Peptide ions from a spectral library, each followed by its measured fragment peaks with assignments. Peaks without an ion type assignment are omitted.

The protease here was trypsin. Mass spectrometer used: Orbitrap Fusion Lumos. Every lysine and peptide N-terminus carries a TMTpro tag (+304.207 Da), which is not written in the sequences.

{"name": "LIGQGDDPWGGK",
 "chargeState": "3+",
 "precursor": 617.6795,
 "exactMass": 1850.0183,
 "data": {"565.362": [100, "y3"], "418.298": [39, "b1"], "1003.536": [39, "b7"], "531.382": [38, "b2"], "451.320": [33, "y1"], "508.344": [22, "y2"], "751.443": [20, "y4"], "256.144": [17, "internal PW-CO"], "305.214": [15, "tag ion"], "588.403": [15, "b3"], "716.463": [13, "b4"], "159.092": [11, "Imm-W"], "284.138": [9, "internal PW"], "390.303": [9, "a1"], "367.711": [9, "y4-NH3++"], "424.751": [8, "y5++"], "848.497": [5, "y5"], "888.512": [4, "b6"], "985.524": [3, "b7-H2O"]}}
P(correct): 99%

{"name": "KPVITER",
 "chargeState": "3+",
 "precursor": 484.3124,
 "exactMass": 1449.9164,
 "data": {"714.413": [100, "y6"], "175.119": [68, "y1"], "467.322": [64, "b3++"], "369.262": [55, "b1++"], "523.866": [24, "b4++"], "305.214": [13, "tag ion"], "574.387": [10, "b5++"], "518.292": [10, "y4"], "388.181": [9, "y3-NH3"], "310.211": [8, "internal PVI"], "565.383": [8, "b5-H2O++"], "287.135": [8, "y2-NH3"], "405.208": [8, "y3"]}}
P(correct): 98%